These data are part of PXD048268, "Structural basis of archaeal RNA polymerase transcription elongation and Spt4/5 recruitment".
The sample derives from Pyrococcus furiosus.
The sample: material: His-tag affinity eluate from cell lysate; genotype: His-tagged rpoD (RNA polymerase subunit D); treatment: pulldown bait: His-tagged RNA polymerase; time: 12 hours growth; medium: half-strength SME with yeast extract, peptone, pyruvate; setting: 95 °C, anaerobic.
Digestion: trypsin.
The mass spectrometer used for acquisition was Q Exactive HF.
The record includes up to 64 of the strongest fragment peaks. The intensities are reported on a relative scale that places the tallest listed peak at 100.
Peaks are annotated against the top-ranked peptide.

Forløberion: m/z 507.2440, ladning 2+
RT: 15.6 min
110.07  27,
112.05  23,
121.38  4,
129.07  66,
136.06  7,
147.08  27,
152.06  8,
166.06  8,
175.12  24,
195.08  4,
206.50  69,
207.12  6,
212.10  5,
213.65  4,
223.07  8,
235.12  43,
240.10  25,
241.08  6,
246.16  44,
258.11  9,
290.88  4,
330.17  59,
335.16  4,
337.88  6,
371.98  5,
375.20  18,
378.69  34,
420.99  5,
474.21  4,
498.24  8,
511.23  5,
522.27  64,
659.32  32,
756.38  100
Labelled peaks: 175.12 (y1); 246.16 (y2); 375.20 (y3); 522.27 (y4); 659.32 (y5); 330.17 (y5^2); 756.38 (y6); 378.69 (y6^2); 258.11 (b2); 240.10 (b2-18); 241.08 (b2-17); 474.21 (b4-18); 498.24 (p-18^2); 207.12 (int. PH-28); 235.12 (int. PH); 511.23 (int. PHFE); 110.07 (Imm-H)
Ranking:
#1 EQPHFEAR (confidence 99%)
Modifications: none; Calculated mass: 1012.4726 Da; Intensity explained: 67%; Backbone bonds with an ion: 6 of 7; Order not shown by the fragments: E1-Q2